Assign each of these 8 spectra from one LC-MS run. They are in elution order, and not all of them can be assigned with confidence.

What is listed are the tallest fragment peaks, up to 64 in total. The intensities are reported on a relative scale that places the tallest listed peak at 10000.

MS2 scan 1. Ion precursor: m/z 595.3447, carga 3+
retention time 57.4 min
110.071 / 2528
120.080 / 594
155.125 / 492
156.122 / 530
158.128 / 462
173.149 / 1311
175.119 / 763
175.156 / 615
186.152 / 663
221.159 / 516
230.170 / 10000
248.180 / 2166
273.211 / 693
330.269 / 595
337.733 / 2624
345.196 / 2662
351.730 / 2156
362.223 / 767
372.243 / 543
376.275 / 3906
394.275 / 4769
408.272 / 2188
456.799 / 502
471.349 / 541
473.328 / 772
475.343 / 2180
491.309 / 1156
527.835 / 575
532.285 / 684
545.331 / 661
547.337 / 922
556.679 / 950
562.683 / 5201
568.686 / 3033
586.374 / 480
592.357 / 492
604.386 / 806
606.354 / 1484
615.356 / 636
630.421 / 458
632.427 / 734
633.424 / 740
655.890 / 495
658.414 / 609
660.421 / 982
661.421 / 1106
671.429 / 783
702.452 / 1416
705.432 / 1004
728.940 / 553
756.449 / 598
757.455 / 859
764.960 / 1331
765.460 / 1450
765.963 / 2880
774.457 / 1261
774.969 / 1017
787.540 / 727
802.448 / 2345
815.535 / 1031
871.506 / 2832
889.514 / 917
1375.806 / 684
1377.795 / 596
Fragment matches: 376.275 is y1, 475.343 is y2, 604.386 is y3, 705.432 is y4, 345.196 is b1, 702.452 is b2, 351.730 is b2++, 815.535 is b3, 408.272 is b3++, 456.799 is b4++, 586.374 is y3-H2O, 774.457 is y5-H3PO4, 871.506 is y6-H3PO4, 671.429 is y8-H3PO4++, 491.309 is b5-H3PO4++, 606.354 is b7-H3PO4++, 655.890 is b8-H3PO4++, 787.540 is a3, 562.683 is prec-H3PO4+++, 230.170 is tag ion
Assignment: [+229.1629]-DK[+229.1629]LPS[+79.9663]TEVK[+229.1629]
ID confidence: 0.98
Also possible: none
Elemental formula: C68[13C]12H138N14[15N]3O25P; Precursor error: +1.2 ppm; Organism: Homo sapiens

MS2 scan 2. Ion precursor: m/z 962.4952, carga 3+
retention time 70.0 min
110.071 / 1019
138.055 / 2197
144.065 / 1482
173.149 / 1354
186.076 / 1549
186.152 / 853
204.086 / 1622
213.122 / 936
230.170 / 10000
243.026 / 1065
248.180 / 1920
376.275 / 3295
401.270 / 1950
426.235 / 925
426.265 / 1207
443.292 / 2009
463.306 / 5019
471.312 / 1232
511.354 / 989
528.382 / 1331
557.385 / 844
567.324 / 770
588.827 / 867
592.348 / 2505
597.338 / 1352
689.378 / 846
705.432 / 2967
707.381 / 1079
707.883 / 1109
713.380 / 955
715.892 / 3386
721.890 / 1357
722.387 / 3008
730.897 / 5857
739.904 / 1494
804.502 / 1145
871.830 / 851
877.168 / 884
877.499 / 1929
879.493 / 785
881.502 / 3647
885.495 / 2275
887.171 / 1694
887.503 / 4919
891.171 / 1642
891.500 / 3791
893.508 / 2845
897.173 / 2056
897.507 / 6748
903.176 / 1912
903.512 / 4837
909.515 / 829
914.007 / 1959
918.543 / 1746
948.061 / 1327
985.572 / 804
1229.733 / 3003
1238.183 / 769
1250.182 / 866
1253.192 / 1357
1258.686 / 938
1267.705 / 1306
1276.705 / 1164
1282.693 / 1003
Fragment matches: 376.275 is y1, 463.306 is y2, 592.348 is y3, 705.432 is y4, 804.502 is y5, 918.543 is y6, 1229.733 is y9, 443.292 is b2, 426.265 is b2-NH3, 597.338 is b9-H3PO4++, 689.378 is b11-H3PO4++, 528.382 is a3, 426.235 is int(PTIN), 230.170 is tag ion
Assignment: [+229.1629]-GRLPNNSS[+79.9663]RPST[+79.9663]PTINVLESK[+229.1629]
ID confidence: 0.30
Also possible: [+229.1629]-GRLPNNSS[+79.9663]RPSTPT[+79.9663]INVLESK[+229.1629] 0.25; [+229.1629]-GRLPNNS[+79.9663]SRPST[+79.9663]PTINVLESK[+229.1629] 0.20; [+229.1629]-GRLPNNS[+79.9663]SRPSTPT[+79.9663]INVLESK[+229.1629] 0.15
Positional isomers that this scan does not fully resolve.
Organism: Homo sapiens

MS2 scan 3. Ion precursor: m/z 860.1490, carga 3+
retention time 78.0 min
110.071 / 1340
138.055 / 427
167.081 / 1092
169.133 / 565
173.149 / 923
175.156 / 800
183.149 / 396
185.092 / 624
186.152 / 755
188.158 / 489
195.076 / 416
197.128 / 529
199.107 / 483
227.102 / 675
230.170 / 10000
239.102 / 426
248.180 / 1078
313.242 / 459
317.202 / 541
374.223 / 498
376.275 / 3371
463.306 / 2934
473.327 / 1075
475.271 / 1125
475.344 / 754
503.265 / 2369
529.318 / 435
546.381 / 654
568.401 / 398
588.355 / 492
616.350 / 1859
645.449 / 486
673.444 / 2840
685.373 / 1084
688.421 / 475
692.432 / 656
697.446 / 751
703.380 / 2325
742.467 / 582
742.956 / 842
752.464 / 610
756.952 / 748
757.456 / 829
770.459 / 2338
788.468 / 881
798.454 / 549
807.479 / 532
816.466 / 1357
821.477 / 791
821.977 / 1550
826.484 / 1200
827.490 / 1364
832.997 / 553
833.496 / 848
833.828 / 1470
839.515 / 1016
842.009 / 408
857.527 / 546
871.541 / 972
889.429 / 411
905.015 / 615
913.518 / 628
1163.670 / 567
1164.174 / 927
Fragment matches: 376.275 is y1, 463.306 is y2, 673.444 is y4, 317.202 is b1, 374.223 is b2, 503.265 is b3, 616.350 is b4, 703.380 is b5, 816.466 is b6, 913.518 is b7, 692.432 is b9++, 756.952 is b10++, 821.477 is b11++, 742.467 is y5-H3PO4, 839.515 is y6-H3PO4, 832.997 is y11-H3PO4++, 685.373 is b5-H2O, 798.454 is b6-H2O, 475.271 is a3, 588.355 is a4, 788.468 is a6, 827.490 is prec-H3PO4+++, 568.401 is int(PIK[+229.1629]), 697.446 is int(PIK[+229.1629]E), 826.484 is int(PIK[+229.1629]EE), 230.170 is tag ion, 757.456 is b10++ M+1, 821.977 is b11++ M+1, 833.496 is y11-H3PO4++ M+1
Assignment: [+229.1629]-SGEISLPIK[+229.1629]EEPS[+79.9663]PISK[+229.1629]
ID confidence: 0.99
Also possible: none
Elemental formula: C104[13C]12H196N22[15N]3O37P; Precursor error: -0.9 ppm; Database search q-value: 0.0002; Organism: Homo sapiens

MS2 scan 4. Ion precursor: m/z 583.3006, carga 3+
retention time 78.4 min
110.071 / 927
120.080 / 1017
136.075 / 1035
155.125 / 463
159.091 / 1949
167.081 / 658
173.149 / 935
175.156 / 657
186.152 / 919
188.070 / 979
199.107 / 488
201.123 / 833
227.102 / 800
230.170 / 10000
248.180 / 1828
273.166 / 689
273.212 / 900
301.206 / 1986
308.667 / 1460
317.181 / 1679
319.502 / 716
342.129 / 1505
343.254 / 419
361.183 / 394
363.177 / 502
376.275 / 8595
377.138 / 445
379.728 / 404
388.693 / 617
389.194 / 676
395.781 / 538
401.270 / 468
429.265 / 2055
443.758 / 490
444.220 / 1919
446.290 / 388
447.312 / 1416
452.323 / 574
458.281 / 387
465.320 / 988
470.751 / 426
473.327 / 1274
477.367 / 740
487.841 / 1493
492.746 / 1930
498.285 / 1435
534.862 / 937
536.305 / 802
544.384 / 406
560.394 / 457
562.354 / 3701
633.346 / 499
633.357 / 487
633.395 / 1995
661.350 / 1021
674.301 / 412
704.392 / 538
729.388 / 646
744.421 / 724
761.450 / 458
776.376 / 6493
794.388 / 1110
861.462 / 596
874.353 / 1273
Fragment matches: 376.275 is y1, 562.354 is y2, 633.395 is y3, 761.450 is y4, 301.206 is b1, 429.265 is b2, 874.353 is b5, 273.166 is y2-NH3++, 744.421 is y4-NH3, 498.285 is b3-H3PO4, 661.350 is b4-H3PO4, 776.376 is b5-H3PO4, 273.212 is a1, 401.270 is a2, 136.075 is imm. Y, 159.091 is imm. W, 230.170 is tag ion
Assignment: [+229.1629]-AQS[+79.9663]YDIQAWK[+229.1629]
ID confidence: 0.99
Also possible: none
Elemental formula: C71[13C]8H121N16[15N]2O24P; Precursor error: +3.0 ppm; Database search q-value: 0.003; Organism: Homo sapiens

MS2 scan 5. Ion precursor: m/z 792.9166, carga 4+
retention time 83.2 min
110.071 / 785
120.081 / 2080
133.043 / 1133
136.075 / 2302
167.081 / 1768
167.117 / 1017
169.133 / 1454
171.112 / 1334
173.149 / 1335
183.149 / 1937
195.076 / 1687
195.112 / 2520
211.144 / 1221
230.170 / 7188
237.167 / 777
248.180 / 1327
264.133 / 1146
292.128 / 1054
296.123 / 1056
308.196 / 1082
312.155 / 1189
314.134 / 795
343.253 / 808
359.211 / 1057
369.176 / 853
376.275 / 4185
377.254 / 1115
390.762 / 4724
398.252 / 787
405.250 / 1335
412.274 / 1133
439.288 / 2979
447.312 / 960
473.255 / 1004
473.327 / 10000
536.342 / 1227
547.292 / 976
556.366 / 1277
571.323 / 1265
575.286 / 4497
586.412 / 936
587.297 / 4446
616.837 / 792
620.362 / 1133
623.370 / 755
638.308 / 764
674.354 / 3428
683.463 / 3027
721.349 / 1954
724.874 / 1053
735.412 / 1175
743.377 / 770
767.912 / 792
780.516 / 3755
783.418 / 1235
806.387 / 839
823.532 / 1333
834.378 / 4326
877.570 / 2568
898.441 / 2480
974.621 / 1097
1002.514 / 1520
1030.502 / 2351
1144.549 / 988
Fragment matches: 376.275 is y1, 473.327 is y2, 237.167 is y2++, 586.412 is y3, 683.463 is y4, 780.516 is y5, 390.762 is y5++, 877.570 is y6, 439.288 is y6++, 974.621 is y7, 536.342 is y8++, 359.211 is b1, 575.286 is b3, 674.354 is b4, 834.378 is b5, 1030.502 is b7, 547.292 is a3, 806.387 is a5, 1002.514 is a7, 167.117 is int(PP-CO), 183.149 is int(PL-CO), 195.112 is int(PP), 211.144 is int(PL), 308.196 is int(PPL), 405.250 is int(PPPL), 133.043 is imm. C(cam), 230.170 is tag ion
Assignment: [+229.1629]-ESEVC[+57.0215]PVPTNS[+79.9663]PSPPPLPPPPPLPK[+229.1629]
ID confidence: 0.50
Also possible: [+229.1629]-ESEVC[+57.0215]PVPTNSPS[+79.9663]PPPLPPPPPLPK[+229.1629] 0.40; [+229.1629]-ESEVC[+57.0215]PVPT[+79.9663]NSPSPPPLPPPPPLPK[+229.1629] 0.10
Positional isomers that this scan does not fully resolve.
Organism: Homo sapiens

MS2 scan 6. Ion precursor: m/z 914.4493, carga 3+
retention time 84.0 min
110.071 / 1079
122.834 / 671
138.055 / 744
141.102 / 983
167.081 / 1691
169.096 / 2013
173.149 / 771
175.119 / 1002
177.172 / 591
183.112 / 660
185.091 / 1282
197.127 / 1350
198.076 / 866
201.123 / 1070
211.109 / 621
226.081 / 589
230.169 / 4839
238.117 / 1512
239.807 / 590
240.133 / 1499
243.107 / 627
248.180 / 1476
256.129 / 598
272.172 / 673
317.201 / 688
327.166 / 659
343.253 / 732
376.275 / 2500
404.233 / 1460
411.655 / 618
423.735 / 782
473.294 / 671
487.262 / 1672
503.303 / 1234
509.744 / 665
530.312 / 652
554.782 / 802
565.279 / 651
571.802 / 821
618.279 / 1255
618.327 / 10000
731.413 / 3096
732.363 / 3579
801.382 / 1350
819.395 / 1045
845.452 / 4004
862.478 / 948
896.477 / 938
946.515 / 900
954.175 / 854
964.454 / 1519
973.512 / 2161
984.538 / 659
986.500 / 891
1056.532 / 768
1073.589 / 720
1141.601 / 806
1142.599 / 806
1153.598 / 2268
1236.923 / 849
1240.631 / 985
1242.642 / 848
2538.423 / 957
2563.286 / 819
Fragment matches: 175.119 is y1, 732.363 is y7, 317.201 is b1, 404.233 is b2, 503.303 is b3, 618.327 is b4, 731.413 is b5, 845.452 is b6, 973.512 is b7, 618.279 is y6-NH3, 801.382 is y8-H3PO4, 1056.532 is y11-H3PO4, 1153.598 is y12-H3PO4, 1240.631 is y13-H3PO4, 1141.601 is b9-H2O, 141.102 is int(PA-CO), 167.081 is int(SP-H2O), 169.096 is int(PA), 183.112 is int(LS-H2O), 185.091 is int(SP), 201.123 is int(LS), 238.117 is int(SPA-H2O), 240.133 is int(PAA), 243.107 is int(NQ), 256.129 is int(SPA), 327.166 is int(SPAA), 230.169 is tag ion, 1142.599 is b9-H2O M+1
Assignment: [+229.1629]-SSVDLNQVSMLSPAALS[+79.9663]PASSSQR
ID confidence: 0.95
Also possible: none
Elemental formula: C108[13C]4H191N31[15N]O43PS; Precursor error: -1.6 ppm; Organism: Homo sapiens

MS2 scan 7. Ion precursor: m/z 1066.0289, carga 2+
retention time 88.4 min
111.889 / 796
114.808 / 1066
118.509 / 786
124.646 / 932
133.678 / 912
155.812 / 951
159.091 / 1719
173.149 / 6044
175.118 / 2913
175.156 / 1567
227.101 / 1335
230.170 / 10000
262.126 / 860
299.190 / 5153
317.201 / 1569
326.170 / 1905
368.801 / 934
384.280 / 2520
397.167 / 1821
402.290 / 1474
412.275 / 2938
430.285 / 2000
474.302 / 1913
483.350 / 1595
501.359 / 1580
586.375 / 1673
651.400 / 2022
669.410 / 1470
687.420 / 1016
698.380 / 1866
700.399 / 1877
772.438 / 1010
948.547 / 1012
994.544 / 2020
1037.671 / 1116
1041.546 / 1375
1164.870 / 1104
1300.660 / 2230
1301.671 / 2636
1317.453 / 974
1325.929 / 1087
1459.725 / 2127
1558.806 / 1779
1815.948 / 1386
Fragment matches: 175.118 is y1, 474.302 is y4, 700.399 is y6, 317.201 is b1, 430.285 is b2, 586.375 is b4, 687.420 is b5, 412.275 is b2-H2O, 669.410 is b5-H2O, 402.290 is a2, 501.359 is a3, 326.170 is int(PEV), 159.091 is imm. W, 230.170 is tag ion
Assignment: [+229.1629]-SLVGTPY[+79.9663]WM[+15.9949]APEVISR
ID confidence: 0.70
Also possible: [+229.1629]-SLVGT[+79.9663]PYWM[+15.9949]APEVISR 0.15
Positional isomers that this scan does not fully resolve.

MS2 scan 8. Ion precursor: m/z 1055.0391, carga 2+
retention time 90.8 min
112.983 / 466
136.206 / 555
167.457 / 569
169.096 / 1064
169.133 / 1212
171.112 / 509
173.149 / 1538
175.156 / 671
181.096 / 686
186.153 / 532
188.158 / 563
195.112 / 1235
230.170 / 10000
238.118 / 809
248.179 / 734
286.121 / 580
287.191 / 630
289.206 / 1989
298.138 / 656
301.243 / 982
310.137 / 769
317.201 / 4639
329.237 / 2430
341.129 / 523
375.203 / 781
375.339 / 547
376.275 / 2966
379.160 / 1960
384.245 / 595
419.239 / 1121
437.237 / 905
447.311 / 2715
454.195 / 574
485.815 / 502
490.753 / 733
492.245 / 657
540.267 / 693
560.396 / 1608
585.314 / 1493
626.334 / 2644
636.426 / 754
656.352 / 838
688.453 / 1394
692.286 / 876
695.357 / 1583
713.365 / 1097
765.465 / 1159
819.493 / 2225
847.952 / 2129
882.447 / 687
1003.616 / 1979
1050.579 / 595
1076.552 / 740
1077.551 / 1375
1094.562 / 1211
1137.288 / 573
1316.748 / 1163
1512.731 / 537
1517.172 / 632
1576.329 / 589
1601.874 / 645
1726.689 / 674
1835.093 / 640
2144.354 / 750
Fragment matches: 376.275 is y1, 447.311 is y2, 560.396 is y3, 688.453 is y4, 819.493 is y5, 1003.616 is y7, 1316.748 is y10, 317.201 is b1, 626.334 is b4, 847.952 is y14-H3PO4++, 695.357 is b5-H3PO4, 289.206 is a1, 310.137 is int(PPD), 230.170 is tag ion
Assignment: [+229.1629]-SPPDS[+79.9663]PTDALMQLAK[+229.1629]
ID confidence: 0.80
Also possible: [+229.1629]-SPPDSPT[+79.9663]DALMQLAK[+229.1629] 0.15
Positional isomers that this scan does not fully resolve.
Organism: Homo sapiens

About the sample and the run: The origin of the sample is Homo sapiens. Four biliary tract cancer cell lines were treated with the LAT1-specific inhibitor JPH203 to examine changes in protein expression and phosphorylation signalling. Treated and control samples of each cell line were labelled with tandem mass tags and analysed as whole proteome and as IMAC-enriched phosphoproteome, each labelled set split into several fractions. Proteolytic enzyme: trypsin. Source instrument: Q Exactive.